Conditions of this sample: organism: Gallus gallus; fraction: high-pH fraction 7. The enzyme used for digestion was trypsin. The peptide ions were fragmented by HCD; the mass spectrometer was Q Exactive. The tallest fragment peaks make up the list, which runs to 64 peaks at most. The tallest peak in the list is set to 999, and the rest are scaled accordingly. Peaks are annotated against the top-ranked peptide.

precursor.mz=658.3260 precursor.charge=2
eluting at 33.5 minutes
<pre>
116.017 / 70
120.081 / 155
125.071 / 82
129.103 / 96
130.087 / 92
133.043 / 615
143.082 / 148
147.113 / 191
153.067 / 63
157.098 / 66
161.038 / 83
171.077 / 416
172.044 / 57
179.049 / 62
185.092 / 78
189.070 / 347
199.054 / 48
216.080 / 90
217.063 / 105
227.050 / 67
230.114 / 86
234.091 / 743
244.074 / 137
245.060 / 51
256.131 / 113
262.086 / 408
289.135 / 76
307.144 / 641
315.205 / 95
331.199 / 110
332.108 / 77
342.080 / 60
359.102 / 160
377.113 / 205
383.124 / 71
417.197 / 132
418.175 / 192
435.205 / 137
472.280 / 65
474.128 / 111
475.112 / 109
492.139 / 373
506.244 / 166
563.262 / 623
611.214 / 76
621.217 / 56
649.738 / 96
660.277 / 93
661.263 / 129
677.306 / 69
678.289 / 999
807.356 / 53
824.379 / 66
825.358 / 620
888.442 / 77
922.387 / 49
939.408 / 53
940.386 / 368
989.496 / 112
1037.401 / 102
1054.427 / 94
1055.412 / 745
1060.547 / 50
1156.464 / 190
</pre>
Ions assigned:
129.103  y1-18
130.087  y1-17
147.113  y1
157.098  a2
185.092  b2
256.131  b3
331.199  y3
888.442  y9
989.496  y10
1060.547  y11
Leading candidate: SPAATAQSAAEPSK
Probability correct: 45%
Next best: other 55%